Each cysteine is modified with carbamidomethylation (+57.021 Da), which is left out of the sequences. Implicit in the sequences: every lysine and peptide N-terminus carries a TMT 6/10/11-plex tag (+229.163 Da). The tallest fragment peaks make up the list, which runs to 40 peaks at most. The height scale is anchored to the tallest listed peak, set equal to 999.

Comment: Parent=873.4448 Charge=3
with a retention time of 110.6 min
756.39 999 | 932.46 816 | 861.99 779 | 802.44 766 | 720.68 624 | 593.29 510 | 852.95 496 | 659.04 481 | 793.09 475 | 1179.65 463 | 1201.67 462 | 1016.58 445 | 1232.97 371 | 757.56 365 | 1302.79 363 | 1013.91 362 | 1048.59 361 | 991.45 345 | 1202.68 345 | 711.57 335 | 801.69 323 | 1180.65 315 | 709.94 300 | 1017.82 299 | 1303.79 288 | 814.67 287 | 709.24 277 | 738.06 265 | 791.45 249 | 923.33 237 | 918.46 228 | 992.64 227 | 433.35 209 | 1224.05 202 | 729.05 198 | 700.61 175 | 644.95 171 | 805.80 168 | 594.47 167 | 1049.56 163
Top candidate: ETFLAAEGMHTGQFIYCGK
ID confidence: 0.99
Mods: only the fixed ones | Formula: C112[13C]8H182N26[15N]2O33S2 | Calculated monoisotopic mass: 2617.3075 Da | Bonds covered: 11 of 18 | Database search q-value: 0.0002
Labelled peaks:
y2 433.35
y3 593.29
y4 756.39
y6 1016.58
y8 1201.67
y9 1302.79
y12++ 814.67
b5 791.45
b7 991.45
b8 1048.59
b9 1179.65
b10++ 659.04
b11++ 709.24
b12++ 738.06
b15++ 932.46
b16++ 1013.91
b11-H2O++ 700.61
b12-H2O++ 729.05
b13-H2O++ 793.09
y10++ or y17+++ 720.68
b15-H2O++ or b15-NH3++ 923.33
y3 iso1 594.47
y4 iso1 757.56
b7 iso1 992.64
b8 iso1 1049.56
b9 iso1 1180.65
y8 iso1 1202.68
y9 iso1 1303.79

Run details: The sample originates from Paratrimastix pyriformis. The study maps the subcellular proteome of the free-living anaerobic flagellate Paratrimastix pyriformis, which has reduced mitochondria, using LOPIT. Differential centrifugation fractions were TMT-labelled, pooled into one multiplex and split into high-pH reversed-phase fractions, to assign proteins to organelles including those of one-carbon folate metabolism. Proteins were subjected to digestion with trypsin. Which instrument and fragmentation? Orbitrap Fusion and CID. Fragment tolerance: 0.5 m/z.